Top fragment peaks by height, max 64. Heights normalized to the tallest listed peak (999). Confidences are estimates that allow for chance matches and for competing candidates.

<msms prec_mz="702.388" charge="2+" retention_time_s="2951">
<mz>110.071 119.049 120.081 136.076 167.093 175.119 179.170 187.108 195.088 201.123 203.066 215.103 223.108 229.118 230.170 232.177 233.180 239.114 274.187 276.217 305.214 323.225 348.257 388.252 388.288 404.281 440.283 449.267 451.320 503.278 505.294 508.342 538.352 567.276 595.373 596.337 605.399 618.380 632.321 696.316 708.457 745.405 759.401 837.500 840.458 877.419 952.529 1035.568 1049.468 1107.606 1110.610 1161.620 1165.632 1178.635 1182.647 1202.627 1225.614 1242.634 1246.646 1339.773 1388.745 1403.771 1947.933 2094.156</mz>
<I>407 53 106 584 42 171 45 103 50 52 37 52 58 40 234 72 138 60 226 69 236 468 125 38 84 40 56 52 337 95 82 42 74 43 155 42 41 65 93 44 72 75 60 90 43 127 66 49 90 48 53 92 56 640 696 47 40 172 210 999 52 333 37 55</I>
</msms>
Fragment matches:
305.214 → cleaved tag
451.320 → y1
503.278 → b2-64
538.352 → y2
567.276 → b2
595.373 → y3
632.321 → b3-64
696.316 → b3
708.457 → y4
745.405 → b4-64
837.500 → y5
952.529 → y6
1403.771 → precursor
Top hit: [+304.2071]-M[+15.9949]DELGSK[+304.2071] (prob. 90%)
Modified residues: a TMTpro tag on the N-terminus, oxidation on M1 and a TMTpro tag on K7 | Formula: C47[13C]14H104N10[15N]4O20S | Explained intensity: 19% | Backbone bonds with an ion: 6 of 6 | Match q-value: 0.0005 | Measured neutral mass: 1402.761 Da | Stretches of unproven order: none

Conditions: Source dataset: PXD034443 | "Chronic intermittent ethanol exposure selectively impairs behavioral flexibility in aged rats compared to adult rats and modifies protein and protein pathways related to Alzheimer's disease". The analysed material came from Rattus norvegicus. The sample: material: hippocampus; time: aged (70 weeks old at start); tmt mix: ethanol gavage and water gavage rats; fraction: 24. The protein sample was treated with trypsin for digestion. Instrument of acquisition: Q Exactive HF.